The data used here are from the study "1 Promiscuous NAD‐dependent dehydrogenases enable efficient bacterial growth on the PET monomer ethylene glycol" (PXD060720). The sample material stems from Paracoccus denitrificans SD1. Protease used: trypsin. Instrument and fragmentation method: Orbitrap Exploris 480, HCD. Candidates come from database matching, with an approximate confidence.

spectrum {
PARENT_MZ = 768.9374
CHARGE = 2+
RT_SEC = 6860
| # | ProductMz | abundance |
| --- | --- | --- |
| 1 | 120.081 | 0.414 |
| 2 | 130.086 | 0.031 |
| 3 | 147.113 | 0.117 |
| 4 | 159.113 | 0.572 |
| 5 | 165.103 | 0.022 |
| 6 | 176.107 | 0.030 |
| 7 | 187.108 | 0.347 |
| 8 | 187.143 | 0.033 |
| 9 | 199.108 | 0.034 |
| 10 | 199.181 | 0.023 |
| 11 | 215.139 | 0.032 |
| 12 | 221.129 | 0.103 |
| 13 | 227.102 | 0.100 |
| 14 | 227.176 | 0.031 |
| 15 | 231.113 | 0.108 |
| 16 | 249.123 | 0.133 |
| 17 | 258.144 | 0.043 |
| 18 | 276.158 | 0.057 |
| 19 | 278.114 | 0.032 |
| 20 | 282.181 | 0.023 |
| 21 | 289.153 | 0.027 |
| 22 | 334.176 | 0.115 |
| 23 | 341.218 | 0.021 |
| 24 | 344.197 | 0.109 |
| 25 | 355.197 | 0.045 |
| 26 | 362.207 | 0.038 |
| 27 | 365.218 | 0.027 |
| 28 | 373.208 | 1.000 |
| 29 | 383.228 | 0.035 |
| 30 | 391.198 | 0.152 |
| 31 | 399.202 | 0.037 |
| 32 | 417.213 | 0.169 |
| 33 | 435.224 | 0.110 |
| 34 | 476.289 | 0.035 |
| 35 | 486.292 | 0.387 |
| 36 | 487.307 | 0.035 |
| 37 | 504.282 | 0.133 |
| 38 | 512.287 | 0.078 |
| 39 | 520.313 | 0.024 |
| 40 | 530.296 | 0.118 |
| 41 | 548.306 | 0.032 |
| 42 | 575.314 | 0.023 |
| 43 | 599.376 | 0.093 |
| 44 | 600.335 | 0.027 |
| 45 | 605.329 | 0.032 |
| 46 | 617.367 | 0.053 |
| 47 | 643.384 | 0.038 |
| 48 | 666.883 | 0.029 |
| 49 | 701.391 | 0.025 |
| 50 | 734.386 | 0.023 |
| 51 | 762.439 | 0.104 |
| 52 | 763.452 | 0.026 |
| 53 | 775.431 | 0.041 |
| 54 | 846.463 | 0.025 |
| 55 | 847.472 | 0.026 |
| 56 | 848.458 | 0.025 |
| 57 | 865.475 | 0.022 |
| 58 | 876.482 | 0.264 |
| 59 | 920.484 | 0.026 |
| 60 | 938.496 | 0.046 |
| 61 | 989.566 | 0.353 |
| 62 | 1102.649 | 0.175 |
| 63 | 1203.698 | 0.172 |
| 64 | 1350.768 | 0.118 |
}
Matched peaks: immonium F at 120.081; y(1)-NH3 at 130.086; y(1) at 147.113; a(2) at 159.113; b(2) at 187.108; int TL-CO at 187.143; int PE-CO at 199.108; int LL-CO at 199.181; int TL at 215.139; int FT-CO at 221.129; int PE at 227.102; int LL at 227.176; int FT-H2O at 231.113; int FT at 249.123; y(2)-H2O at 258.144; y(2) at 276.158; int NY at 278.114; b(3) at 334.176; int LLN at 341.218; int FTL-H2O at 344.197; y(3)-H2O at 355.197; int FTL at 362.207; y(3) at 373.208; int LNY at 391.198; b(4)-H2O at 417.213; b(4) at 435.224; y(4) at 486.292; int LLNY at 504.282; a(5) at 520.313; b(5)-H2O at 530.296; b(5) at 548.306; y(5) at 599.376; b(6)-H2O at 643.384; y(11)-H2O++ at 666.883; y(6) at 762.439; b(7) at 775.431; y(7) at 876.482; b(8)-H2O at 920.484; b(8) at 938.496; y(8) at 989.566; y(9) at 1102.649; y(10) at 1203.698; y(11) at 1350.768
Proposed sequence: SVFTLLNYILPEK
Chance of being right: 0.99
PTMs: none | Calculated monoisotopic mass: 1535.8599 Da | Precursor mass error: +0.2 ppm | Bond coverage: 11 of 12 | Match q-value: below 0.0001 | Source protein: Phosphoenolpyruvate carboxykinase (ATP) (pckA, A1B5Z2) | Position in protein: 201-213